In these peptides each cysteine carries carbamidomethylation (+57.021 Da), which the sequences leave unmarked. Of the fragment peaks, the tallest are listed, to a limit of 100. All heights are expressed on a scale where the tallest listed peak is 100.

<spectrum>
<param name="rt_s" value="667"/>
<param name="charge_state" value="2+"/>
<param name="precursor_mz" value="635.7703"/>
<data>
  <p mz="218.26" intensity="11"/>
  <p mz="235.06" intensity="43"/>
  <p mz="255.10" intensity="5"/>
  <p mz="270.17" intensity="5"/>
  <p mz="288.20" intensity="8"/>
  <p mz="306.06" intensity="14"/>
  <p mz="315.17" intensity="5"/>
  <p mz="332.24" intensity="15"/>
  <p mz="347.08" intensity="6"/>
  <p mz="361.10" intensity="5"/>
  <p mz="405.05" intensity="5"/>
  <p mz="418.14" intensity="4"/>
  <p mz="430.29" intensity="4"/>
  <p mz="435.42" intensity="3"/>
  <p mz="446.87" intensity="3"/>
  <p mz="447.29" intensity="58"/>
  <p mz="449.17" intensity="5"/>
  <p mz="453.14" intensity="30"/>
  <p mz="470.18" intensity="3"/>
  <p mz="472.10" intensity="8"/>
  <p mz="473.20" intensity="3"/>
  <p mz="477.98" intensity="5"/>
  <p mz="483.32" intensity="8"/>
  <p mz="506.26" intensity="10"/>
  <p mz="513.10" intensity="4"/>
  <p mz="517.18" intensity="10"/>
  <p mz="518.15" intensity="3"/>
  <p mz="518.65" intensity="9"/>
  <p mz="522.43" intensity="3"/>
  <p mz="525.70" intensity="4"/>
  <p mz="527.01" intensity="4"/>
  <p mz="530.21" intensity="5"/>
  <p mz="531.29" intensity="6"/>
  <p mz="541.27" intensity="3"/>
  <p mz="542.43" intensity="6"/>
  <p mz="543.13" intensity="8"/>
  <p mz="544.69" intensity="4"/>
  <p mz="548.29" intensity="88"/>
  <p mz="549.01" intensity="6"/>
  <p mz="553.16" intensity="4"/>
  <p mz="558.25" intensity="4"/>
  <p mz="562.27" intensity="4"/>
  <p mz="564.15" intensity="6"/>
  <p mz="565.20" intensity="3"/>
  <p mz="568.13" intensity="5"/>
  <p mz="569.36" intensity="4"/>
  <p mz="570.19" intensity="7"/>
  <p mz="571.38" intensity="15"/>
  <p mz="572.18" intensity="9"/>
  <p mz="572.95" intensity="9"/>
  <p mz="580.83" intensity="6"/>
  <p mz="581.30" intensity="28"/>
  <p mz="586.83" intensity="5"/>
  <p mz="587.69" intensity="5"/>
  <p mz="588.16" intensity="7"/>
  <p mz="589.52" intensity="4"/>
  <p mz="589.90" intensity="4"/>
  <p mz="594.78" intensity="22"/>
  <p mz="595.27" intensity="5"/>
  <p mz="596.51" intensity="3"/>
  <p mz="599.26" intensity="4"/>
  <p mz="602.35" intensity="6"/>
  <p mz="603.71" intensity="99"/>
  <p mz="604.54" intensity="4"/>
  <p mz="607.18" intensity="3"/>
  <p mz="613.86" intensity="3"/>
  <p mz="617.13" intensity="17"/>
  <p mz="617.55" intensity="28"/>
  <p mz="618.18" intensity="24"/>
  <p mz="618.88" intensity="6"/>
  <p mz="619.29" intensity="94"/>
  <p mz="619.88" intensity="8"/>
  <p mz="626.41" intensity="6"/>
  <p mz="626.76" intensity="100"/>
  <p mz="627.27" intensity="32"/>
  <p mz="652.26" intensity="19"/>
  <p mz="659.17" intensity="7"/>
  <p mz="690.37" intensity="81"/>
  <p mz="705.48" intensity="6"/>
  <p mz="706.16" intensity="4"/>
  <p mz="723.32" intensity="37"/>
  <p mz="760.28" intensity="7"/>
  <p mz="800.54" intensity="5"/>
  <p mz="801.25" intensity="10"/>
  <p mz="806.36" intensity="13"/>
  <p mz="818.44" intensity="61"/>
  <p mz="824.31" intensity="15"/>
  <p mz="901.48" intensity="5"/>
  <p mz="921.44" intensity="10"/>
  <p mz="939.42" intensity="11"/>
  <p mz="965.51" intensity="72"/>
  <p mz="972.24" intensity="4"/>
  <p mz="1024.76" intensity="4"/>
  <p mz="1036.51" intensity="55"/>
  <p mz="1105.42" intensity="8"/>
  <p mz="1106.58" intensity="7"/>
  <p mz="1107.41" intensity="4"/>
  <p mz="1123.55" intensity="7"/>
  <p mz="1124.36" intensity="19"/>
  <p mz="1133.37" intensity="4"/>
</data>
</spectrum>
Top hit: M(ox)SAM(ox)QAATDNAK [firm]
Modifications: oxidation on M1 and oxidation on M4 | Molecular formula: C48H83N15O21S2 | Theoretical neutral mass: 1269.5329 Da | Precursor error: -5.4 ppm | Explained intensity: 61% | Protein: F-ATPase gamma subunit (AB1Y20_023323, A0AB34JGA5) | Precursor neutral mass: 1269.526 Da | Order taken from the database: none
Peak labels: {"y2": 218.26, "y3": 332.24, "y4": 447.29, "y5": 548.29, "y6": 619.29, "y7": 690.37, "y8": 818.44, "y9": 965.51, "y10": 1036.51, "y11": 1123.55, "b2": 235.06, "b3": 306.06, "b4": 453.14, "b5": 581.30, "b6": 652.26, "b7": 723.32, "b8": 824.31, "b9": 939.42, "b11": 1124.36, "y3-NH3": 315.17, "y5-NH3": 531.29, "b3-H2O": 288.20, "b5-NH3": 564.15, "b8-H2O": 806.36, "b9-H2O": 921.44, "parent-H2O 2+": 626.76}

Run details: Species sampled: Prymnesium parvum. The sample: strain: 12B1; material: lyophilized cell pellet; extract: tryptic peptides (urea/SDS lysate). enzyme=trypsin. Spectra were recorded on Orbitrap Fusion using CID fragmentation. Fragment masses are of low resolution, good to about 0.5 m/z.